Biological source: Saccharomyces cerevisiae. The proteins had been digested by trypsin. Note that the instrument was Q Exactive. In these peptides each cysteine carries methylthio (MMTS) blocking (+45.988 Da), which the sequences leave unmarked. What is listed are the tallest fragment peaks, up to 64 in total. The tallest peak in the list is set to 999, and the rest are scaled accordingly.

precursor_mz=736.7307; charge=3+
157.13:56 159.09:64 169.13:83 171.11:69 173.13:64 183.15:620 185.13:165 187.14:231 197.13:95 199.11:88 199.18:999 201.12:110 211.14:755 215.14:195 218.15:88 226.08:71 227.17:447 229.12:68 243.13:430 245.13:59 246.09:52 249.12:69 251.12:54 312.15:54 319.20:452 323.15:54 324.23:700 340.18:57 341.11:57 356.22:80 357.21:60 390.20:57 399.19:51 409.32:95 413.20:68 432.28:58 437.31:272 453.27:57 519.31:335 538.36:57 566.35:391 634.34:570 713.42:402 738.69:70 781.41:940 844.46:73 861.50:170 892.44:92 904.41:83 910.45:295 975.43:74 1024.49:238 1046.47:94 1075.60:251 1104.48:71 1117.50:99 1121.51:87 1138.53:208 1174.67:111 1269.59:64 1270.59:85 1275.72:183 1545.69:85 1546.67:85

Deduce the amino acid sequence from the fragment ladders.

The neutral mass calculated from the precursor m/z 736.7307 and charge 3+ is 2207.170 Da.

y series, read from the C-terminus, beginning at water plus a proton (19.018):
y2 218.15: +199.13 = maybe A + K; order not shown
y3 319.20: +101.05 = T
y4 432.28: +113.08 = L/I
y5 519.31: +87.03 = S
y6 634.34: +115.03 = D
y7 781.41: +147.07 = F
y8 910.45: +129.04 = E
y9 1024.49: +114.04 = N
y10 1138.53: +114.04 = N
y11 1269.59: +131.06 = M
y13 1545.69: +276.10 = maybe E + F; order not shown
Beyond the last y ion, up to the whole peptide (MH+): 662.49 = a gap, not read here

b series, read from the N-terminus, starting from a proton (1.007):
b2 227.17: +226.16 = a mass that would fit L/I + L/I
b3 324.23: +97.06 = P
b4 437.31: +113.08 = L/I

Given the precursor mass, the b ion at 437.31 and the y ion at 1545.69 break bonds that are 226.18 apart: a mass that would fit L/I + L/I

These singly charged ions give only part of the sequence: [226.16]PL[226.18][276.10]MNNEFDSLT[199.13]. Read L as L or I.

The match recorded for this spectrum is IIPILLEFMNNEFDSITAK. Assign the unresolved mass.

226.16 Da is II, whose residues add up to 226.168.
226.18 Da is LL, whose residues add up to 226.168.
276.10 Da is EF, whose residues add up to 276.111.
199.13 Da is AK, whose residues add up to 199.132.
Its calculated mass is 2207.155 Da, and the precursor gives 2207.170.

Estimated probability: 90%
Fragment assignments: IP-CO internal = 183.15, IT-CO internal = 187.14, IT-H2O internal = 197.13, a2+ = 199.18, y2-NH3+ = 201.12, IP internal = 211.14, IT internal = 215.14, y2+ = 218.15, b2+ = 227.17, LE internal = 243.13, MN internal = 246.09, y3+ = 319.20, b3+ = 324.23, LLE internal = 356.22, LEF internal = 390.20, a4+ = 409.32, y4+ = 432.28, b4+ = 437.31, y5+ = 519.31, PILLE internal = 566.35, y6+ = 634.34, PILLEF internal = 713.42, y7+ = 781.41, y8-H2O+ = 892.44, y8+ = 910.45, y9+ = 1024.49, y10-NH3+ = 1121.51, y10+ = 1138.53, y11+ = 1269.59, y11+ isotope = 1270.59, y13+ = 1545.69